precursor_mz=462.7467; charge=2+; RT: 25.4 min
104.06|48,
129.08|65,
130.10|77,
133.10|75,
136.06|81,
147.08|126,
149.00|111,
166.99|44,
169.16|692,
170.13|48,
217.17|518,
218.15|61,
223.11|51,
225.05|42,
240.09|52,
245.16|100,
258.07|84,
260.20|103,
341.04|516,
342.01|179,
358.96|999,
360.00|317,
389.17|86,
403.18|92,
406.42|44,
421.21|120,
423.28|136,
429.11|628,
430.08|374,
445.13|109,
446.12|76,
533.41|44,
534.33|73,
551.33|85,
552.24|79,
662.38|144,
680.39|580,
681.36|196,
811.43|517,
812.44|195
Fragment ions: y5 680.39, a2 217.17, y6 811.43, y5++ 341.04, y5 13C 681.36, y6 13C 812.44, y5-H2O 662.38, y3 423.28, y1 147.08, y2 260.20, b2 245.16, y4 551.33, Imm-Y 136.06, y1-NH3 130.10, y4-NH3 534.33, y1-H2O 129.08, Imm-M 104.06, y4-H2O 533.41
Candidate: LMEQYLK (confidence 99%)
Mass error: +0.2 ppm | Matched intensity: 45% | Backbone bonds with an ion: 6 of 6 | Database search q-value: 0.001 | Neutral mass: 923.479 Da | Residues whose order the peaks leave open: none

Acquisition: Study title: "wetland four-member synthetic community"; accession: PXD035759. Conditions of this sample: organism: Ruminiclostridium cellulolyticum + Desulfovibrio vulgaris + Methanospirillum hungatei + Methanosaeta concilii; strain: H10 + Hildenborough + JF-1 + GP6; material: cells (quad-culture cell pellet); medium: modified VM medium with 10 g/L cellulose. The peptides come from proteins digested with trypsin. Which instrument and fragmentation? LTQ Orbitrap Elite and HCD. Fragment tolerance: 0.5 m/z.